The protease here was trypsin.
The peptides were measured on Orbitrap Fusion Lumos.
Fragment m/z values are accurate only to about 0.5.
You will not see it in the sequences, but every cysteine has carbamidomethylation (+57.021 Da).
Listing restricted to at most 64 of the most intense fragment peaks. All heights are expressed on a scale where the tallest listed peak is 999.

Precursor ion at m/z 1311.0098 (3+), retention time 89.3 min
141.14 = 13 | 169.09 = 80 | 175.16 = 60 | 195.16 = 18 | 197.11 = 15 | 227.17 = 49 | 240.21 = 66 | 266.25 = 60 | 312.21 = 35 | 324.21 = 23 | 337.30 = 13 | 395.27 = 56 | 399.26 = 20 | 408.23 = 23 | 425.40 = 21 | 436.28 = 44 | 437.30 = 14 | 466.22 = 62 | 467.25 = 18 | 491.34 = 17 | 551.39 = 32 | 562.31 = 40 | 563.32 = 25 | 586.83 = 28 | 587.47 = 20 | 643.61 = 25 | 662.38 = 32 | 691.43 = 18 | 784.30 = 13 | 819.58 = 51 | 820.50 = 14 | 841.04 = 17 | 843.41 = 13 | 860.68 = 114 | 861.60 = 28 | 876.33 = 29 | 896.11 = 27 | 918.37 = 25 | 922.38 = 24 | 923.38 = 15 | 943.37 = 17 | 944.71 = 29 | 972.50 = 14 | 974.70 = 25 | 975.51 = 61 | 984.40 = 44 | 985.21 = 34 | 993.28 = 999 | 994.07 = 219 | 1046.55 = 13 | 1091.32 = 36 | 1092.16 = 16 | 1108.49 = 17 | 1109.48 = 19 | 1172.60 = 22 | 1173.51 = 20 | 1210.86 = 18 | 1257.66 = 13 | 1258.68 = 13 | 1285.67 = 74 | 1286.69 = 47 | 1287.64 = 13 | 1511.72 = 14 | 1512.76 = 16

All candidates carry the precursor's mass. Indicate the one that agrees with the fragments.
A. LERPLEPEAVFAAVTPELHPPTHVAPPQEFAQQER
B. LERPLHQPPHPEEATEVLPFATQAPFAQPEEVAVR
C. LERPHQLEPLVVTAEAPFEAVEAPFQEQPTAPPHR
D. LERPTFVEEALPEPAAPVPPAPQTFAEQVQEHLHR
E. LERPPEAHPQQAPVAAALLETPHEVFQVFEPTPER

Answer: D, LERPTFVEEALPEPAAPVPPAPQTFAEQVQEHLHR. Matches among the b and y ions: 6 for A, 3 for B, 5 for C, 24 for D and 5 for E.

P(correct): 99%
Peak assignments: y(1) (175.16) | y(2) (312.21) | y(3) (425.40) | y(4) (562.31) | y(5) (691.43) | y(6) (819.58) | y(14)^2 (860.68) | y(15)^2 (896.11) | y(17)^2 (993.28) | y(17)^3 (662.38) | y(19)^2 (1091.32) | b(3) (399.26) | b(8) (972.50) | b(9)^2 (551.39) | b(10) (1172.60) | b(10)^2 (586.83) | b(11) (1285.67) | b(11)^2 (643.61) | y(3)-NH3 (408.23) | y(6) iso1 (820.50) | b(10) iso1 (1173.51) | b(11) iso1 (1286.69)